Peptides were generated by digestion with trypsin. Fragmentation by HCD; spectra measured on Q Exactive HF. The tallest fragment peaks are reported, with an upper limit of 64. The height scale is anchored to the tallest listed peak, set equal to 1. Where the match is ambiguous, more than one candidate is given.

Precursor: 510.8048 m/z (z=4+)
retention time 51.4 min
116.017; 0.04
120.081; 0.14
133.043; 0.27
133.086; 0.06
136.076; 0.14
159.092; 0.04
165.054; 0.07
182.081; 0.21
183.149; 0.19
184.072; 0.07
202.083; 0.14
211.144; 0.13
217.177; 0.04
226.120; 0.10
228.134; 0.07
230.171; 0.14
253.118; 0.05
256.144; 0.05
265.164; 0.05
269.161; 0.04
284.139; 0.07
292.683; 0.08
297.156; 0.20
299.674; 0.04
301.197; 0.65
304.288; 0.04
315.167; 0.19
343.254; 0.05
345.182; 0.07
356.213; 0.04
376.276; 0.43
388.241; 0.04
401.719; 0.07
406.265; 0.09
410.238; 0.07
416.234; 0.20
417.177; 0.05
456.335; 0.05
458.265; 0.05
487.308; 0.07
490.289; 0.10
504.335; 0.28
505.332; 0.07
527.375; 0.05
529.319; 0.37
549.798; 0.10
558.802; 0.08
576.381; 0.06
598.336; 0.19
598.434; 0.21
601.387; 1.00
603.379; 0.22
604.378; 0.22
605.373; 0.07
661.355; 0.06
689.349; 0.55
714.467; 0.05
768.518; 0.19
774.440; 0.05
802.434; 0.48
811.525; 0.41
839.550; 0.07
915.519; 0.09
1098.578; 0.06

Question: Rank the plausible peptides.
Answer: [TMT6plex]-DALC[Carbamidomethyl]LINSIPLPQK[TMT6plex]
Confidence: high, 99%

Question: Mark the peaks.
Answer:
imm. C(cam): 133.04
internal-IP-CO: 183.15
internal-NS-H2O: 184.07
internal-NS: 202.08
internal-IP: 211.14
internal-PQ: 226.12
internal-IN: 228.13
tag ion: 230.17
y3-NH3^2+: 292.68
internal-INS-H2O: 297.16
y3^2+: 301.20
internal-INS: 315.17
y1: 376.28
a2: 388.24
y5^2+: 406.27
b2: 416.23
y2-NH3: 487.31
y2: 504.34
b3: 529.32
y3: 601.39
a4: 661.36
b4: 689.35
y4: 714.47
a5: 774.44
b5: 802.43
y5: 811.53
b6: 915.52
b8-H2O: 1098.58

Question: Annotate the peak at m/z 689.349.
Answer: Peak at m/z 689.349, assigned b4: the first 4 residues (DALC), charge 1+.

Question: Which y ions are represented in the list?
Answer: y1, y2, y3, y4 and y5.

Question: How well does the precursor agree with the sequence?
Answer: Since the calculated m/z is 510.8036, the error works out to +2.3 ppm.